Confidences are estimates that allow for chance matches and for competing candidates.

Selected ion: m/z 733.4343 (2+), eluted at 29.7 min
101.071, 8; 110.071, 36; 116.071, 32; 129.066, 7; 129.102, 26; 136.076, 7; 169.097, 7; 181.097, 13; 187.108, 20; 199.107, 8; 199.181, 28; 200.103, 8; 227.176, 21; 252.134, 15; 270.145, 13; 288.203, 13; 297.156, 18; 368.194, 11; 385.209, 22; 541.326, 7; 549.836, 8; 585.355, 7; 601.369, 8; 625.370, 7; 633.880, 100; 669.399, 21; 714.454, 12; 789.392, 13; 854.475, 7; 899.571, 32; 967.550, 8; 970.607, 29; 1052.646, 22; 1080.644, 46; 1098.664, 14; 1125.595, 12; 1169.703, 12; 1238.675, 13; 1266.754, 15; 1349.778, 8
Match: GAAPAQAGKLLAELR (90%)
PTMs: none
Explained intensity: 61%
Bond coverage: 9 of 14
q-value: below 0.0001
Protein: Sel1 domain protein repeat-containing protein (Amuc_2163, B2UPU2)
Location: 265-279
Organism: Akkermansia muciniphila
Fragment assignments:
101.071 → a2
129.066 → b2
169.097 → AP internal
199.181 → LL-CO internal
200.103 → b3
227.176 → LL internal
288.203 → y2
297.156 → b4
368.194 → b5
541.326 → y10-NH3++
549.836 → y10++
585.355 → y11++
601.369 → y5
625.370 → y12-NH3++
633.880 → y12++
669.399 → y13++
714.454 → y6
899.571 → y8
970.607 → y9
1080.644 → y10-H2O
1098.664 → y10
1169.703 → y11
1266.754 → y12

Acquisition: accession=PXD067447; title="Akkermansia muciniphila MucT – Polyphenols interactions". In terms of species, the sample is from Akkermansia muciniphila ATCC BAA-835. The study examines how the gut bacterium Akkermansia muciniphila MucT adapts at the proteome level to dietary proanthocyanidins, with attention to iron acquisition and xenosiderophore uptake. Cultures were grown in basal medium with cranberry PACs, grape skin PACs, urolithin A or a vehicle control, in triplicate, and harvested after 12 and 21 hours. Protease for the digest: trypsin. These are HCD spectra acquired on Orbitrap Exploris 480.